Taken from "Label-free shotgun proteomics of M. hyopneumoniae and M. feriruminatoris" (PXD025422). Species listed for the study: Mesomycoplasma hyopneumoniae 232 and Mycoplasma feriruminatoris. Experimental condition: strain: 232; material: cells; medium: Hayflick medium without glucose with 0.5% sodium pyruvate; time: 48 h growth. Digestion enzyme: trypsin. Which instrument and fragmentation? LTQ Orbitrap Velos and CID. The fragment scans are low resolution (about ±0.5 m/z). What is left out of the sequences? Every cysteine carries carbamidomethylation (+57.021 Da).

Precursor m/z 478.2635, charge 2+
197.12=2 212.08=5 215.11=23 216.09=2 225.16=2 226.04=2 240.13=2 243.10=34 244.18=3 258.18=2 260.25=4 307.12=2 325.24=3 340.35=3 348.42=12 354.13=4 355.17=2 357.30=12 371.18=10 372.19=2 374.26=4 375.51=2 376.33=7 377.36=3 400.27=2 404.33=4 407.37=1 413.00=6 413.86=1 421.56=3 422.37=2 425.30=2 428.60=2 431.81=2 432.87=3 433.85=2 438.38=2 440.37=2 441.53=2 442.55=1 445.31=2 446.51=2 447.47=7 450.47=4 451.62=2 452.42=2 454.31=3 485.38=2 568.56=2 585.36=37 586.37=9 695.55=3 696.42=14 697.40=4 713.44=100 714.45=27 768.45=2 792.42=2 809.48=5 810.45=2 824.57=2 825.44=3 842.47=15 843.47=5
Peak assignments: 260.25 -> y2, 374.26 -> y3, 585.36 -> y5, 713.44 -> y6, 842.47 -> y7, 243.10 -> b2, 371.18 -> b3, 809.48 -> b7, 454.31 -> y4-NH3, 825.44 -> y7-NH3, 354.13 -> b3-NH3, 792.42 -> b7-NH3, 215.11 -> a2, 357.30 -> y6 2+ or y3-NH3, 696.42 -> b6 or y6-NH3, 372.19 -> b3 13C, 586.37 -> y5 13C, 714.45 -> y6 13C, 810.45 -> b7 13C, 843.47 -> y7 13C
Likeliest peptide: IEQNPNLK (99%)
Chemical formula: C41H70N12O14
Calculated mass: 954.5134 Da
Bonds covered: 6 of 7
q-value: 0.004